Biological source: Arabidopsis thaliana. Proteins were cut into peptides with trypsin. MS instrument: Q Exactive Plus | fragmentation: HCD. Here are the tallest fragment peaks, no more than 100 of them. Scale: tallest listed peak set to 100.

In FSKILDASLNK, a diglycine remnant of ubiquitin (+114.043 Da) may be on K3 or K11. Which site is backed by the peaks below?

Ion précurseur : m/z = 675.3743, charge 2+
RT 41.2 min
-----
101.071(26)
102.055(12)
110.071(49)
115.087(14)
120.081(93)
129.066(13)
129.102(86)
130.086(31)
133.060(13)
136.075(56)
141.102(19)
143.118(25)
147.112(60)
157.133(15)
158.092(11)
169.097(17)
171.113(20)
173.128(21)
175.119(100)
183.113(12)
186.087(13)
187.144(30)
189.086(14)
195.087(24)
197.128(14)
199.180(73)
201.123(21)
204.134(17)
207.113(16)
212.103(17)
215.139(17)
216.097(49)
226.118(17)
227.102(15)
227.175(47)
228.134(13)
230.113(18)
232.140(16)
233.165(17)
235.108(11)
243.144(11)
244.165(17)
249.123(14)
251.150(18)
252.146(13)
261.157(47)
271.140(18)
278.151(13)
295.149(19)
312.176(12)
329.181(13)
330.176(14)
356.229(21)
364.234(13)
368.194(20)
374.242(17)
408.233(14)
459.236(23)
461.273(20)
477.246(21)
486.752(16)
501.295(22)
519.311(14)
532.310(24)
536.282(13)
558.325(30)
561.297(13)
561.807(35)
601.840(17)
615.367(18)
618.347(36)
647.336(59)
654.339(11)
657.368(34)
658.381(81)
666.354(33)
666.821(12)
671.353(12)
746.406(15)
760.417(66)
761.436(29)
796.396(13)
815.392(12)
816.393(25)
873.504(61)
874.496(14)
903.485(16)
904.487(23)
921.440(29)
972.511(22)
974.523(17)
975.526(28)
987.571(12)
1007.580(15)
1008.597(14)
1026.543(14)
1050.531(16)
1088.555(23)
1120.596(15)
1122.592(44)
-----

Localization to K3 is in line with y1 at 147.112, y7 at 760.417 and y8 at 873.504; localization to K11 is not. The residue carrying it is K3: FSK(gg)ILDASLNK.

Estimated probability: 99%
Marked peaks: 120.081 imm. F, 129.102 y1-H2O, 130.086 y1-NH3, 147.112 y1, 207.113 a2, 235.108 b2, 243.144 y2-H2O, 261.157 y2, 356.229 y3-H2O, 374.242 y3, 459.236 b3-H2O, 461.273 y4, 477.246 b3, 532.310 y5, 558.325 y9++, 601.840 y10++, 647.336 y6, 760.417 y7, 873.504 y8